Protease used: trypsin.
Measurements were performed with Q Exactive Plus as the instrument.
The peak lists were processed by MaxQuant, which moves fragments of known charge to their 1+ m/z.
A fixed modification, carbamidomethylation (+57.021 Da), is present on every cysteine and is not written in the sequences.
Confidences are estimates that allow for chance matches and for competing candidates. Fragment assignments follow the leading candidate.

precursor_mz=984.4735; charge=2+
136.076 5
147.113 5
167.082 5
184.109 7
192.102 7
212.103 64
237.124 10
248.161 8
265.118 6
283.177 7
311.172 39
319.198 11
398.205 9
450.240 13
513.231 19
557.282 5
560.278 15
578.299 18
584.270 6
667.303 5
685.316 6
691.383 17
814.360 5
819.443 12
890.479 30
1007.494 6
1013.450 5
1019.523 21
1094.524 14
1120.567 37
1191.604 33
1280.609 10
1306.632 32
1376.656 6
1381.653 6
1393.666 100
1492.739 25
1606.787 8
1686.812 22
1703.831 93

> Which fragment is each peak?
147.113 [y1+ +K] | 248.161 [y2+ +T] | 319.198 [y3+ +A] | 450.240 [y4+ +M] | 578.299 [y5+ +Q] | 691.383 [y6+ +I] | 819.443 [y7+ +Q] | 890.479 [y8+ +A] | 1019.523 [y9+ +E] | 1120.567 [y10+ +T] | 1191.604 [y11+ +A] | 1306.632 [y12+ +D] | 1393.666 [y13+ +S] | 1492.739 [y14+ +V] | 1606.787 [y15+ +N] | 1703.831 [y16+ +P] | 265.118 [b2+ +YT] | 1686.812 [y16-NH3+] | 237.124 [a2+] | 184.109 [int PN-CO] | 212.103 [int PN] | 311.172 [int PNV] | 398.205 [int PNVS] | 513.231 [int PNVSD] | 584.270 [int PNVSDA] | 136.076 [Y immonium]

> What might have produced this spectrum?
YTPNVSDATEAQIQMATK
Chance of being right: 0.99

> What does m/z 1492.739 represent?
What appears at m/z 1492.739 is y14+, namely the last 14 residues (VSDATEAQIQMATK), charge 1+.

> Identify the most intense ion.
You are looking at y13+ at m/z 1393.666, which corresponds to the last 13 residues (SDATEAQIQMATK), charge 1+.